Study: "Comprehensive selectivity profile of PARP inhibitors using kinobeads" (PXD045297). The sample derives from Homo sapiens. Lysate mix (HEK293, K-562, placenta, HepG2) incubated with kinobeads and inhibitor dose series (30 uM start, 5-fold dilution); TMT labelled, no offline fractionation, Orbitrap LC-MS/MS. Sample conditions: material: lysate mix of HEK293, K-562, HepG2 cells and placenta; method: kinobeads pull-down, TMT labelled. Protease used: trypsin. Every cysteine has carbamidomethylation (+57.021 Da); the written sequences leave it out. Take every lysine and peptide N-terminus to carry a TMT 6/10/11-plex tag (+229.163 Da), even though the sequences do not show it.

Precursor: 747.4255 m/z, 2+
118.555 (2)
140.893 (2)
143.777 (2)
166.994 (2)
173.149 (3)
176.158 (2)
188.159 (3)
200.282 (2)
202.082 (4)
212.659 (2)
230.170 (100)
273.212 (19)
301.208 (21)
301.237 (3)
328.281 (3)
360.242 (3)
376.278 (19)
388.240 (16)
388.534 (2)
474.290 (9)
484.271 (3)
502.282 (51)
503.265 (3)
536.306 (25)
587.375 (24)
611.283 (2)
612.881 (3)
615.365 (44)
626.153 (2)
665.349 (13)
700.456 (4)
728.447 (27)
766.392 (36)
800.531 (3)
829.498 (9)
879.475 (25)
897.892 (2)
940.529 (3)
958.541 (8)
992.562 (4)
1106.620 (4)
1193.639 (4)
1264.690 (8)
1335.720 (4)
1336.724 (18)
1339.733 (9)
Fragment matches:
202.082	internal-SN
230.170	cleaved tag
273.212	a1
301.208	b1
360.242	a2
376.278	y1
388.240	b2
474.290	a3
484.271	b3-H2O
502.282	b3
536.306	y2
587.375	a4
615.365	b4
665.349	y3
700.456	a5
728.447	b5
766.392	y4
829.498	b6
879.475	y5
940.529	b7-H2O
958.541	b7
992.562	y6
1106.620	y7
1193.639	y8
Best hit: ASNIITECK
Match probability: 99%
Modified residues: only the fixed ones | Chemical formula: C58[13C]8H114N14[15N]2O20S | Error: +2.6 ppm | Share of listed intensity explained: 85% | Protein: Serine/threonine-protein kinase MRCK alpha (CDC42BPA, Q5VT25) | Location: 905-913 | Measured neutral mass: 1492.836 Da